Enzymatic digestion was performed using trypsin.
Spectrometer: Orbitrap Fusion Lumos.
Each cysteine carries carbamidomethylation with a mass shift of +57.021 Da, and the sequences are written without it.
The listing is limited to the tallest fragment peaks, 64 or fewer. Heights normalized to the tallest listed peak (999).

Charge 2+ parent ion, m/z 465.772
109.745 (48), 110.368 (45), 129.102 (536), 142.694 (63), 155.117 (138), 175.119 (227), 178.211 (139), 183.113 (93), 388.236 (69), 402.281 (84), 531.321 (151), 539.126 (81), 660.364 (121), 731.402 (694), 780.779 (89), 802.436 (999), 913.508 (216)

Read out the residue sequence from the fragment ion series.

Precursor m/z 465.772 at 2+ works out to 929.529 Da neutral mass.

y series read C-terminus first; origin at water plus a proton (19.018):
y1 175.119: +156.101 = R
y3 402.281: +227.162 = a gap that fits K + V (order open)
y4 531.321: +129.040 = E
y5 660.364: +129.043 = E
y6 731.402: +71.038 = A
y7 802.436: +71.034 = A
The whole peptide (MH+) lies 128.10 above the last y ion, matching K

From these steps alone: KAAEE(227.162 Da)R.

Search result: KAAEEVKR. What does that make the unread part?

VK accounts for the 227.162 gap (calc. 227.163).
The peptide's calculated mass is 929.529 Da.

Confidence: 0.99
Matched peaks:
y1	175.12
y3	402.28
y4	531.32
y5	660.36
y6	731.40
y7	802.44
b2-17	183.11